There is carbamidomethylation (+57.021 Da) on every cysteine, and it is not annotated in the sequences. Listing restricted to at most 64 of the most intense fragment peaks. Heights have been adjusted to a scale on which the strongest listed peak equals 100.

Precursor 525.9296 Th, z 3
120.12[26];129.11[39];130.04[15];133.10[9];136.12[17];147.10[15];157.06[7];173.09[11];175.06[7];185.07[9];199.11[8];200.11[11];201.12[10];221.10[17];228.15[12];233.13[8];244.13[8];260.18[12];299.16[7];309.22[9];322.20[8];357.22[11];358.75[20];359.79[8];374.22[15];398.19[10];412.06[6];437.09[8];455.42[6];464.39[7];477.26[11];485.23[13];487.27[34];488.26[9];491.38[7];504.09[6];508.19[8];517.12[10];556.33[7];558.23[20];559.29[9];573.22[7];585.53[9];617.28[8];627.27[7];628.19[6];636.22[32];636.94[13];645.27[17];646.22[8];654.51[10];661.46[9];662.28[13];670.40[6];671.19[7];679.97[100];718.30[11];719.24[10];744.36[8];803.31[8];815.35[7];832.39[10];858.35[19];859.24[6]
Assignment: FIHSCVNCALNLK
Certainty: 0.99
Calculated monoisotopic mass: 1574.7698 Da
Mass error: -1.8 ppm
Precursor neutral mass: 1574.767 Da
Residues whose order the peaks leave open: F1-H3
Annotated peaks:
120.12[26] = imm(F);129.11[39] = y1-H2O;130.04[15] = unassigned;133.10[9] = unassigned;136.12[17] = unassigned;147.10[15] = y1;157.06[7] = unassigned;173.09[11] = unassigned;175.06[7] = unassigned;185.07[9] = unassigned;199.11[8] = unassigned;200.11[11] = unassigned;201.12[10] = unassigned;221.10[17] = unassigned;228.15[12] = unassigned;233.13[8] = a2;244.13[8] = unassigned;260.18[12] = y2;299.16[7] = unassigned;309.22[9] = unassigned;322.20[8] = unassigned;357.22[11] = y3-NH3;358.75[20] = unassigned;359.79[8] = unassigned;374.22[15] = y3;398.19[10] = b3;412.06[6] = unassigned;437.09[8] = unassigned;455.42[6] = unassigned;464.39[7] = unassigned;477.26[11] = unassigned;485.23[13] = b4;487.27[34] = y4;488.26[9] = y4 iso1;491.38[7] = unassigned;504.09[6] = unassigned;508.19[8] = unassigned;517.12[10] = unassigned;556.33[7] = unassigned;558.23[20] = y5;559.29[9] = y5 iso1;573.22[7] = unassigned;585.53[9] = unassigned;617.28[8] = a5;627.27[7] = b5-H2O;628.19[6] = unassigned;636.22[32] = unassigned;636.94[13] = unassigned;645.27[17] = b5;646.22[8] = b5 iso1;654.51[10] = unassigned;661.46[9] = unassigned;662.28[13] = unassigned;670.40[6] = unassigned;671.19[7] = unassigned;679.97[100] = unassigned;718.30[11] = y6;719.24[10] = unassigned;744.36[8] = b6;803.31[8] = unassigned;815.35[7] = y7-NH3;832.39[10] = y7;858.35[19] = b7;859.24[6] = b7 iso1

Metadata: This sample is of Plasmodium berghei anka origin. Sample conditions: strain: ANKA. Fragments were measured at unit resolution, so match them within 0.5 m/z.